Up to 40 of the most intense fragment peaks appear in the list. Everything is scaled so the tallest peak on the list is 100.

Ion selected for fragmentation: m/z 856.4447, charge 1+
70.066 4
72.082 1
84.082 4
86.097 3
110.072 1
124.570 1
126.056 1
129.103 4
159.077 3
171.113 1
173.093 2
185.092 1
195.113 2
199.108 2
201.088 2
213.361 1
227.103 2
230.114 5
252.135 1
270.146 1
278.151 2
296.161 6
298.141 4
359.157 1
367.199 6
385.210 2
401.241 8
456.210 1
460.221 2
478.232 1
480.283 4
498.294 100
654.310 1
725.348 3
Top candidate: SAAEPPTAL
How sure: very high
Next best: none
Mods: none | Elemental formula: C37H61N9O14 | Error: +4.2 ppm | Share of listed intensity explained: 89% | Bonds covered: 6 of 8 | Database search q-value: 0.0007 | Protein match: Fanconi anemia group C protein (FANCC, Q00597) | Measured neutral mass: 855.437 Da | Residues whose order the peaks leave open: S1-A2, P6-T7
Peaks accounted for:
70.066 4 immonium P
72.082 1 ?
84.082 4 ?
86.097 3 immonium L/I
110.072 1 ?
124.570 1 ?
126.056 1 ?
129.103 4 ?
159.077 3 b2+
171.113 1 PT-CO internal
173.093 2 TA internal
185.092 1 ?
195.113 2 PP internal
199.108 2 PT internal
201.088 2 AE internal
213.361 1 ?
227.103 2 EP internal
230.114 5 b3+
252.135 1 PTA-H2O internal
270.146 1 PTA internal
278.151 2 PPT-H2O internal
296.161 6 PPT internal
298.141 4 AEP internal
359.157 1 b4+
367.199 6 PPTA internal
385.210 2 ?
401.241 8 y4+
456.210 1 b5+
460.221 2 ?
478.232 1 ?
480.283 4 y5-H2O+
498.294 100 y5+
654.310 1 b7+
725.348 3 b8+

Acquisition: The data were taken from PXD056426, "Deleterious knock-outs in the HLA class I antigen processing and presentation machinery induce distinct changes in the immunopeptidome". Source organism: Homo sapiens. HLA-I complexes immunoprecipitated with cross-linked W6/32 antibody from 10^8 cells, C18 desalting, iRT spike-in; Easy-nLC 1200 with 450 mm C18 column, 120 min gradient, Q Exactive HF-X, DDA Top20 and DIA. Experimental condition: strain: HAP1; material: cultured cells; extract: HLA class I immunopeptides (W6/32 immunoprecipitation). No protease was added before measurement. MS2 fragmentation method: HCD.